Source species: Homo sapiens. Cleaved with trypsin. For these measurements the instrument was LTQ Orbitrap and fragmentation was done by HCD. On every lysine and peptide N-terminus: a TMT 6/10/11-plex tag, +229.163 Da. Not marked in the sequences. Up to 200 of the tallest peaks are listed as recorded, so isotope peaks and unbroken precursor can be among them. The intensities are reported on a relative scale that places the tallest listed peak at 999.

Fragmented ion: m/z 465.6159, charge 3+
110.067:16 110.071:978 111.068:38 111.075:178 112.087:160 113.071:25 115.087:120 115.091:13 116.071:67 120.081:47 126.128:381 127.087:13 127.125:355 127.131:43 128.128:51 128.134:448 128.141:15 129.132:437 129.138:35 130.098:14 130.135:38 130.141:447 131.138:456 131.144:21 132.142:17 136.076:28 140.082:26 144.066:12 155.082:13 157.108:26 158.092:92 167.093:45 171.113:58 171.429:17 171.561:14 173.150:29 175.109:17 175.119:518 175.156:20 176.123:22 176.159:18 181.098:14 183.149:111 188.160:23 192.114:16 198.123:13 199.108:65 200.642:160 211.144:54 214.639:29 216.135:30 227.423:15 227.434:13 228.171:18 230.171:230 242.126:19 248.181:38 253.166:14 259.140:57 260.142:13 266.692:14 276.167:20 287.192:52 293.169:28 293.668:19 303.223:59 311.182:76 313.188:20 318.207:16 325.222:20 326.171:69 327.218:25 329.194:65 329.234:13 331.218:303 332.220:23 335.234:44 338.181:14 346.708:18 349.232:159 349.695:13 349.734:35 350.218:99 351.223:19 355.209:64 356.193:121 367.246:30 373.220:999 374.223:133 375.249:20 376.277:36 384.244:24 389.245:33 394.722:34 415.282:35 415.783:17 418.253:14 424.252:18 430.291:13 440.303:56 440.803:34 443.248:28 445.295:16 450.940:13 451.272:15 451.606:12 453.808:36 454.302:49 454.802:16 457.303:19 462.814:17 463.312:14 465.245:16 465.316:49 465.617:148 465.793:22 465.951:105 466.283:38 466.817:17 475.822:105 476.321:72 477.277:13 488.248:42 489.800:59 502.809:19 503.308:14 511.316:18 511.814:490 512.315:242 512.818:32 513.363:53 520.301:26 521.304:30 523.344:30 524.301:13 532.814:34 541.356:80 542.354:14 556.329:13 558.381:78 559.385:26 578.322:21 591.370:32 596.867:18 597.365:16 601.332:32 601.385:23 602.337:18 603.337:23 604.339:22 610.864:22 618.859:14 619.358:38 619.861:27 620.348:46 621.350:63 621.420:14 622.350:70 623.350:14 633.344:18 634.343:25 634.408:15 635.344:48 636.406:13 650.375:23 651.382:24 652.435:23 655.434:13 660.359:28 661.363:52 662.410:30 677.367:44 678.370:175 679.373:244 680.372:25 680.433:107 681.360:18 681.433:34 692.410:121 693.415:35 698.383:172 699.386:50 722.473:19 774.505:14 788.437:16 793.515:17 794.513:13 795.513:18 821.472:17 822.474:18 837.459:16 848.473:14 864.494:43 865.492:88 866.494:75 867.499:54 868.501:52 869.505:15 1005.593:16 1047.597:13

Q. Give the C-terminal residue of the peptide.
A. R (arginine).

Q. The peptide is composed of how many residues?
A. Its length is 10 residues.

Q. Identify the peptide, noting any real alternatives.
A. TPLRPLDPTR
Match probability: 99%
Competing matches: none close

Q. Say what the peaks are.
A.
mz,ion
175.119,y1
276.167,y2
373.220,y3
488.248,y4
601.332,y5
698.383,y6
349.695,y6(2+)
532.814,y9(2+)
331.218,b1
541.356,b3
349.232,b4(2+)
454.302,b6(2+)
511.814,b7(2+)
610.864,b9(2+)
157.108,y1-H2O
158.092,y1-NH3
259.140,y2-NH3
355.209,y3-H2O
356.193,y3-NH3
681.360,y6-NH3
837.459,y7-NH3
1047.597,y9-NH3
524.301,y9-NH3(2+)
523.344,b3-H2O
680.433,b4-NH3
389.245,b5-NH3(2+)
445.295,b6-H2O(2+)
1005.593,b7-NH3
502.809,b7-H2O(2+)
303.223,a1
513.363,a3
465.617,parent(3+)
171.113,int(PT-CO)
181.098,int(PT-H2O)
183.149,int(PL-CO)
199.108,int(PT)
211.144,int(PL)
326.171,int(PLD)
367.246,int(PLR)
692.410,int(PLRPLD)
112.087,R-NH3 immonium
230.171,intact tag
126.128,tag reporter
127.125,tag reporter
127.131,tag reporter
128.128,tag reporter
128.134,tag reporter
128.141,tag reporter
129.132,tag reporter
129.138,tag reporter
130.135,tag reporter
130.141,tag reporter
131.138,tag reporter
131.144,tag reporter
132.142,tag reporter 13C
176.123,y1 13C
260.142,y2-NH3 13C
332.220,b1 13C
349.734,b4(2+) 13C
374.223,y3 13C
454.802,b6(2+) 13C
465.951,parent(3+) 13C
466.283,parent(3+) 13C2
503.308,b7-H2O(2+) 13C
512.315,b7(2+) 13C
512.818,b7(2+) 13C2
602.337,y5 13C
681.433,b4-NH3 13C
693.415,int(PLRPLD) 13C
699.386,y6 13C

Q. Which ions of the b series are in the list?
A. b1, b3, b4, b6, b7 and b9.

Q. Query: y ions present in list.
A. y1, y2, y3, y4, y5, y6 and y9.

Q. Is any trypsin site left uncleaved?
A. The peptide contains none.

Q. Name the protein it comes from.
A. Eukaryotic translation initiation factor 4 gamma 1 (EIF4G1, Q04637), residues 647 to 656.